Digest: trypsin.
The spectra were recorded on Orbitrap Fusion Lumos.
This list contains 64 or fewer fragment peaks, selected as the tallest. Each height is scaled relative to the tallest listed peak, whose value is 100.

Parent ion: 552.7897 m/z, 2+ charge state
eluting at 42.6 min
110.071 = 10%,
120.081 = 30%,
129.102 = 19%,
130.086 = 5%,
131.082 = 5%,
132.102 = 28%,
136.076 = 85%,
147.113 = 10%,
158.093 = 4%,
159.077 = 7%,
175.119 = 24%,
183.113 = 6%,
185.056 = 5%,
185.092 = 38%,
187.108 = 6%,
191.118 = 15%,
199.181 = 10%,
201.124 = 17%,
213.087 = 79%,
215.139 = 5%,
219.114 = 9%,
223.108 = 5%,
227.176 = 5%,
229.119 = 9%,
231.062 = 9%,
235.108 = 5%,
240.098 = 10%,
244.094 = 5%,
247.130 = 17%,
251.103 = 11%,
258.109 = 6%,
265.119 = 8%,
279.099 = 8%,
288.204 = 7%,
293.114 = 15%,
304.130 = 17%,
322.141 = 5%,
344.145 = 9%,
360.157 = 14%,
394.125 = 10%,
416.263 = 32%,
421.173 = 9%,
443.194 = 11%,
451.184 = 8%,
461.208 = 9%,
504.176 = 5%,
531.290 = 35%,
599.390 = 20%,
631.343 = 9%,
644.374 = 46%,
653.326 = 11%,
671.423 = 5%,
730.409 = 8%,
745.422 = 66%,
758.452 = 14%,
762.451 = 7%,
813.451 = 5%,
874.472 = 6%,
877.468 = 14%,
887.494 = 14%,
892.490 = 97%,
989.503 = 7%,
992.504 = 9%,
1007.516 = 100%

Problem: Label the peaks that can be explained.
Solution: {"1007.516": "y8", "892.490": "y7", "213.087": "b2", "745.422": "y6", "644.374": "y5", "185.092": "a2", "531.290": "y4", "416.263": "y3", "120.081": "imm(F)", "175.119": "y1", "201.124": "int ID-CO", "360.157": "b3", "443.194": "b4-H2O", "461.208": "b4", "229.119": "int ID", "989.503": "y8-H2O", "288.204": "y2", "874.472": "y7-H2O", "215.139": "int TI", "244.094": "int DQ", "158.093": "y1-NH3"}

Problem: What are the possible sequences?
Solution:
- PN[Deamidated]FTIDQIR: 99%

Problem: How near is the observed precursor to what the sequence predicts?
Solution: Referenced to the computed m/z of 552.7878, the error is +3.4 ppm.